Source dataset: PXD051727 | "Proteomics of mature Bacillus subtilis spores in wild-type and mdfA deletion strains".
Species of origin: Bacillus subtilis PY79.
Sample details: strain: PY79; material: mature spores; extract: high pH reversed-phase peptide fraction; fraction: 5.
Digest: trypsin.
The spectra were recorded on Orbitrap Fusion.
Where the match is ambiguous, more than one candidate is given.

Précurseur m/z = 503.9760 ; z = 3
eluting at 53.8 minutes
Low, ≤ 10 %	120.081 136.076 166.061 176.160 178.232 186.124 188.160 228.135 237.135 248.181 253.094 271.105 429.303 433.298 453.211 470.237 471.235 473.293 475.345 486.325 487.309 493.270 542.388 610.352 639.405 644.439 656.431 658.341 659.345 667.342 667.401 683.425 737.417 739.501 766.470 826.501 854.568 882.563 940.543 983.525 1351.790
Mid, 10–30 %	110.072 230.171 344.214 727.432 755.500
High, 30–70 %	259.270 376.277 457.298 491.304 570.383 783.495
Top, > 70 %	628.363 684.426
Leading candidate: [+229.1629]-NLLNVVHDK[+229.1629] - secure, 99%
Modified residues: a TMT 6/10/11-plex tag on the N-terminus and a TMT 6/10/11-plex tag on K9 | Formula: C62[13C]8H118N16[15N]2O18 | Calculated monoisotopic mass: 1508.9081 Da | Precursor error: -1.2 ppm | Cleavages seen: 8 of 8 | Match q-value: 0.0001 | Source protein: Uncharacterized hydrolase YugF (yugF, O05235) | Residues: 163-171 | Taxon: Bacillus subtilis
Identified fragments:
ion	m/z
Imm-H	110.072
internal LN	228.135
cleaved tag	230.171
internal VH	237.135
internal HD	253.094
b1	344.214
y1	376.277
a2	429.303
b2	457.298
y2-H2O	473.293
y2	491.304
a3	542.388
b3	570.383
y3-H2O	610.352
y3	628.363
a4	656.431
b4-NH3	667.401
b4	684.426
y4	727.432
a5	755.500
b5-NH3	766.470
b5	783.495
y5	826.501
a6	854.568
b6	882.563
y6	940.543